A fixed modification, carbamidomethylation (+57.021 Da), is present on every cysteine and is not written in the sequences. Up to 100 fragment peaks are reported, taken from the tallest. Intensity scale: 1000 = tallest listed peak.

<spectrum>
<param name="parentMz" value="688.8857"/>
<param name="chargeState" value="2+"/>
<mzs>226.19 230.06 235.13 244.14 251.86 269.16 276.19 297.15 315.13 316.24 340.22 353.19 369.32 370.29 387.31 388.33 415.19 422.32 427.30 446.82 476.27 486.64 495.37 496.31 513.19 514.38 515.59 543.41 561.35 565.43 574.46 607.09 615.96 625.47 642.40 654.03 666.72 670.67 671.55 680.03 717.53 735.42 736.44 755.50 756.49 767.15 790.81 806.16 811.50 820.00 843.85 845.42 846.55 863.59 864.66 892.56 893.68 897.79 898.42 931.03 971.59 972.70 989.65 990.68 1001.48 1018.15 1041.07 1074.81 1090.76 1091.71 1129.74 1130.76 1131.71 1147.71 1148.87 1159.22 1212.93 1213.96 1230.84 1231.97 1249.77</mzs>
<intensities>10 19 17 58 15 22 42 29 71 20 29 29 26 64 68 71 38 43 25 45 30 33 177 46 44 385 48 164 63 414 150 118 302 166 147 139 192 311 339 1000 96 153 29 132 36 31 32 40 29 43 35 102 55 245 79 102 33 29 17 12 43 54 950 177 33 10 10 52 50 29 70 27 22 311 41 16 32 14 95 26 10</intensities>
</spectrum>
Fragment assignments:
680.03	parent-H2O++
989.65	y9+
565.43	y11-H2O++
514.38	y5+
1147.71	y11+
615.96	b12++
863.59	b8+
495.37	y9++
990.68	y9+ 13C
625.47	y6-NH3+
735.42	b7+
574.46	y11++
642.40	y6+
755.50	y7+
607.09	b12-H2O++
845.42	b8-H2O+
892.56	y8+
717.53	b7-H2O+
1230.84	b12+
864.66	b8+ 13C
388.33	b4+
1129.74	y11-H2O+
370.29	b4-H2O+
1090.76	y10+
446.82	y8++
971.59	y9-H2O+
1148.87	y11+ 13C
756.49	y7+ 13C
893.68	y8+ 13C
736.44	b7+ 13C
1091.71	y10+ 13C
1231.97	b12+ 13C
1131.71	b11+
269.16	b3-H2O+
Sequence: TKGTPHIQPNGVK, probability 99%
Mods: none | Chemical formula: C60H101N19O18 | Calculated monoisotopic mass: 1375.7572 Da | Error: -0.3 ppm | Explained intensity: 70% | Cleavages seen: 9 of 12 | Taxon: Staphylococcus aureus | Neutral mass: 1375.757 Da | Residues whose order the peaks leave open: T1-K2, P9-G11

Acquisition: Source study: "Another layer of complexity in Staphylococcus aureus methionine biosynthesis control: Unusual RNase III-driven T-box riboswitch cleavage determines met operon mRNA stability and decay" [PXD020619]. Sample organism: Staphylococcus aureus subsp. aureus str. Newman. The sample: strain: Newman; material: cells; medium: chemically defined medium without methionine; treatment: methionine addition after methionine deprivation; dose: 10 mM methionine. Enzyme used for proteolysis: trypsin. Low-resolution MS/MS; allow 0.5 m/z on fragment masses.